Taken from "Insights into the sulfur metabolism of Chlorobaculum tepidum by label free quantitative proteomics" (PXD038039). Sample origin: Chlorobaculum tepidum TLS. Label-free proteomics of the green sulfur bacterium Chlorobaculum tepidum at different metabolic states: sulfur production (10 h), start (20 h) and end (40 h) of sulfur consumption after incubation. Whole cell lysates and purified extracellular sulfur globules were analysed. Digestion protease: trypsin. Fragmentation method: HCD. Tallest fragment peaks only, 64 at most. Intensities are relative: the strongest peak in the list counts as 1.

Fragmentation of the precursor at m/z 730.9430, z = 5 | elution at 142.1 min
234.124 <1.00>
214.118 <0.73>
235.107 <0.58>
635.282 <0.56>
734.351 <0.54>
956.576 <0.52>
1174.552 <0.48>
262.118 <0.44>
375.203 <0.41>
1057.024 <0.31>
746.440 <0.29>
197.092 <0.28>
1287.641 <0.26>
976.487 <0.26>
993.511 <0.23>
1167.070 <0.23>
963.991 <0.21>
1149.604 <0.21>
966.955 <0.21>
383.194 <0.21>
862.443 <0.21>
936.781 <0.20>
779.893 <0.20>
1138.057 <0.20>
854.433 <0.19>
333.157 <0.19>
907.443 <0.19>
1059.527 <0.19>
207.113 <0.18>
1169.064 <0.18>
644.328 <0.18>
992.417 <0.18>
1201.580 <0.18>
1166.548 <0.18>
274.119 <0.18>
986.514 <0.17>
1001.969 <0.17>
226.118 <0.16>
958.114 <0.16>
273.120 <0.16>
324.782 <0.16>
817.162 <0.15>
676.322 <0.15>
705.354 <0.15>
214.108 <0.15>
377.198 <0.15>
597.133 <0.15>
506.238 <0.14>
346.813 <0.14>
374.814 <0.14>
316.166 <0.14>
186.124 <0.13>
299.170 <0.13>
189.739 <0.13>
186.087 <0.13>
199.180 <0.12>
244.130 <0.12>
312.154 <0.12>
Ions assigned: 186.124 a2+ | 197.092 b2-NH3+ | 214.118 b2+ | 273.120 int SGQ | 333.157 int GQF | 377.198 y3+ | 506.238 y4+ | 635.282 y5+ | 676.322 y11++ | 734.351 y6+ | 862.443 y7+ | 976.487 y8+ | 1059.527 y9-CH4SO+ | 1174.552 y10-CH4SO+ | 1287.641 y11-CH4SO+
Call: VNFSGQFFDAHSYGVDKETGIIDM[Oxidation]NKVEEMAR (0.90)
Modifications: oxidation on M24 | Calculated mass: 3649.6817 Da | Precursor mass error: -0.9 ppm | Matched intensity: 31% | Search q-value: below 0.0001 | Source protein: Serine hydroxymethyltransferase (glyA, Q8KC36) | Species: Chlorobaculum tepidum